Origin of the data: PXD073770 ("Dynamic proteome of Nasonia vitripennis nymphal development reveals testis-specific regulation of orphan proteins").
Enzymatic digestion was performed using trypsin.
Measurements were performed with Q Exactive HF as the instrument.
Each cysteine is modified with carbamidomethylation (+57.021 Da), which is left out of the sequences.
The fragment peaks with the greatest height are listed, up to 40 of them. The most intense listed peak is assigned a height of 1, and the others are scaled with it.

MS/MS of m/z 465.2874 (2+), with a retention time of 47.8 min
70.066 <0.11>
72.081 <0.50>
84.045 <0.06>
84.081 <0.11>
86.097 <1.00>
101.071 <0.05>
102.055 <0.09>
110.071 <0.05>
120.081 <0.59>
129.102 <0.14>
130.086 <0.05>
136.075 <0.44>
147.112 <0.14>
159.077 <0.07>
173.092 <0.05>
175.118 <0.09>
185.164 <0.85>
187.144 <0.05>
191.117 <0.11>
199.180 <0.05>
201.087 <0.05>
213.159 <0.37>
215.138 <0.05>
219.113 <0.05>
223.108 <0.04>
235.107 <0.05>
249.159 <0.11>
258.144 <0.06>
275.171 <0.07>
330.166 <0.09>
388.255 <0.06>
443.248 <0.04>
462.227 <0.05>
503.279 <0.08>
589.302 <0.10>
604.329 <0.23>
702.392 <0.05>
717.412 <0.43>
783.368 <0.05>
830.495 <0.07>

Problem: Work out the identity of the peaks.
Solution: {"y1 +K": 147.112, "y2 +Q": 275.171, "y3 +L": 388.255, "y4 +D": 503.279, "y5 +T": 604.329, "y6 +L": 717.412, "y7 +L": 830.495, "b2 +VL": 213.159, "y1-H2O": 129.102, "y1-NH3": 130.086, "y2-NH3": 258.144, "a2": 185.164, "internal LT-CO": 187.144, "internal LT": 215.138, "internal LTD": 330.166, "internal LLTD": 443.248, "imm(V)": 72.081, "imm(Q-NH3)": 84.045, "imm(K-NH3)": 84.081, "imm(L/I)": 86.097, "imm(Q)": 101.071}

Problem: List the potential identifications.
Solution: {"VLLTDLQK": "99%"}

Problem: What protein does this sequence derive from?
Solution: Exportin-2 (100123062, A0A7M7G7W3), residues 825 to 832.

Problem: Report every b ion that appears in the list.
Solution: b2.

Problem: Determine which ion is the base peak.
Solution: The annotation at m/z 86.097 is imm(L/I), which stands for the immonium ion of leucine or isoleucine.

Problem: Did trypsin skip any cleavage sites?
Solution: Missed cleavages: none.